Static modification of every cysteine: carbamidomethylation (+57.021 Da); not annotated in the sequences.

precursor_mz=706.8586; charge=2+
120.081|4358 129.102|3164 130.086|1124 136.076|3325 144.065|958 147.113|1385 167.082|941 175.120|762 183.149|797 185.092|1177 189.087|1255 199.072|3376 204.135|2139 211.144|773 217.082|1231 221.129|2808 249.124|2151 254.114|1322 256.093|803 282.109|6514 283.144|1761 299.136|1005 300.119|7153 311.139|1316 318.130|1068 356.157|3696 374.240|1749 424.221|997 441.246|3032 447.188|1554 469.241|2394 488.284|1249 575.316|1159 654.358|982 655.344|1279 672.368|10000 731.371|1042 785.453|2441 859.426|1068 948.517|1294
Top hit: DTTFYLPSNGIGK (99%)
Molecular formula: C64H97N15O21; Monoisotopic mass: 1411.6983 Da; Precursor mass error: +3.0 ppm; Protein's organism: Treponema denticola
Peaks accounted for: 147.113 y1, 204.135 y2, 374.240 y4, 488.284 y5, 575.316 y6, 672.368 y7, 785.453 y8, 948.517 y9, 217.082 b2, 318.130 b3, 129.102 y1-H2O, 130.086 y1-NH3, 654.358 y7-H2O, 655.344 y7-NH3, 199.072 b2-H2O, 300.119 b3-H2O, 447.188 b4-H2O, 189.087 a2, 167.082 PS-H2O internal, 183.149 LP-CO internal, 185.092 PS internal, 211.144 LP internal, 221.129 TF-CO internal, 249.124 TF internal, 283.144 FY-CO internal, 299.136 PSN internal, 311.139 FY internal, 356.157 PSNG internal, 424.221 FYL internal, 469.241 PSNGI internal, 120.081 imm(F), 136.076 imm(Y)

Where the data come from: The origin of the sample is Treponema denticola ATCC 35405. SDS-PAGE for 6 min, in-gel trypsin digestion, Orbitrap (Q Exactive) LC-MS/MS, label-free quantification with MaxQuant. Digestion: trypsin. Instrument = Q Exactive; fragmentation = HCD.